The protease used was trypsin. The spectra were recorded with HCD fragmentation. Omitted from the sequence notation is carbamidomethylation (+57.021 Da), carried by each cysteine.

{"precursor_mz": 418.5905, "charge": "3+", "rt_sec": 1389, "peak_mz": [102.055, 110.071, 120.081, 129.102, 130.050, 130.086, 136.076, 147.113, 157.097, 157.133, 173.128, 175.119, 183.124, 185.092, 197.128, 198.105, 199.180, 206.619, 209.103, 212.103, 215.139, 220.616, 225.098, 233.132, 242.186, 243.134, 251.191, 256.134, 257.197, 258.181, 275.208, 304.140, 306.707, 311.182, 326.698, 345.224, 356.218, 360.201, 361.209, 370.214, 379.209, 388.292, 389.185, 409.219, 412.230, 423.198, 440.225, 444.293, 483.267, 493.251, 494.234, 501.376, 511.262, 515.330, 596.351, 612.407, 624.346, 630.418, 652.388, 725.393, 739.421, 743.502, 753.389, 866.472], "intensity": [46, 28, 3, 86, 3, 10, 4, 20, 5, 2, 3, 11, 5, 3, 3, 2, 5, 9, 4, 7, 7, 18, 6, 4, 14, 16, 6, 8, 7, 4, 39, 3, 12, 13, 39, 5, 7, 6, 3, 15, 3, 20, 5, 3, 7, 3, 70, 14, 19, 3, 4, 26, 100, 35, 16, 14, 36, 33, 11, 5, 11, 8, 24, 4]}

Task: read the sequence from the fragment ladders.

Precursor record: m/z 418.5905 | charge 3+ | neutral mass 1252.750 Da.

y series, read from the C-terminus, beginning at water plus a proton (19.018):
y1 147.113: +128.095 = K
y2 275.208: +128.095 = K
y3 388.292: +113.084 = L/I
y4 501.376: +113.084 = L/I
y5 630.418: +129.042 = E
y6 743.502: +113.084 = L/I
Between the last y ion and the whole peptide (MH+): 510.25 = a gap that this step does not resolve

b-ion ladder, read starting at the N-terminus, from a single proton (1.007):
b1 183.124: +182.117 = R with the terminal +26.02
b2 311.182: +128.058 = Q
b3 440.225: +129.043 = E
b4 511.262: +71.037 = A
b5 624.346: +113.084 = L/I
b6 753.389: +129.043 = E
b7 866.472: +113.083 = L/I
Final b -> MH+ less water: 369.27 = a gap that this step does not resolve

The match is the peptide [Delta:H(2)C(2)]-RQEALELIKK. Its calculated mass is 1252.750 Da. Note that the steps do not separate L from I.

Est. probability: 0.90
Fragment matches:
| m/z | ion |
|---|---|
| 147.113 | y(1) |
| 275.208 | y(2) |
| 388.292 | y(3) |
| 501.376 | y(4) |
| 251.191 | y(4) 2+ |
| 630.418 | y(5) |
| 743.502 | y(6) |
| 183.124 | b(1) |
| 311.182 | b(2) |
| 440.225 | b(3) |
| 220.616 | b(3) 2+ |
| 511.262 | b(4) |
| 256.134 | b(4) 2+ |
| 624.346 | b(5) |
| 753.389 | b(6) |
| 866.472 | b(7) |
| 129.102 | y(1)-H2O |
| 130.086 | y(1)-NH3 |
| 257.197 | y(2)-H2O |
| 258.181 | y(2)-NH3 |
| 612.407 | y(5)-H2O |
| 306.707 | y(5)-H2O 2+ |
| 423.198 | b(3)-NH3 |
| 212.103 | b(3)-NH3 2+ |
| 493.251 | b(4)-H2O |
| 494.234 | b(4)-NH3 |
| 412.230 | a(3) |
| 483.267 | a(4) |
| 596.351 | a(5) |
| 725.393 | a(6) |
| 215.139 | int(LE-CO) |
| 242.186 | int(IK) |
| 243.134 | int(LE) |
| 356.218 | int(LEL) |
| 102.055 | imm(E) |